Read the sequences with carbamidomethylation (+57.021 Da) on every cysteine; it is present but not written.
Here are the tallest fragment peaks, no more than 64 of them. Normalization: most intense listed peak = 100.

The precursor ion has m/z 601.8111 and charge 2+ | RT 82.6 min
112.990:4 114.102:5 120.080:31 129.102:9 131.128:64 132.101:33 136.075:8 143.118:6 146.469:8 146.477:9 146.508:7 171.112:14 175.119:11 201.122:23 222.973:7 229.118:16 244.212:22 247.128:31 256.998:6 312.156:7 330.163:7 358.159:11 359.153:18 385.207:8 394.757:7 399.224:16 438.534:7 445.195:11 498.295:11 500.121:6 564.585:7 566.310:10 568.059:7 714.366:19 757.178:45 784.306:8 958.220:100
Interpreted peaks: y1 = 132.101, a2 = 143.118, b2 = 171.112, y2-18 = 229.118, y2 = 247.128, int. DLT-18 = 312.156, int. DLT = 330.163, y3-18 = 358.159, b4 = 385.207, int. AVDL = 399.224, int. DLTD = 445.195, b5 = 498.295, b7 = 714.366
Peptide matches:
- VAVDLTDLEDL, 99%
PTMs: none
Monoisotopic mass: 1201.6078 Da
Bond coverage: 6 of 10
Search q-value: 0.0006
Organism: Homo sapiens
Measured neutral mass: 1201.608 Da

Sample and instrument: The sample under study is from Homo sapiens. The sample: material: cultured cells; health: non-small cell lung cancer; strain: VMRC-LCD; extract: tryptic peptides, SCX-StageTip fractionated. For digestion, trypsin was used. The mass spectrometer used for acquisition was Orbitrap Fusion Lumos.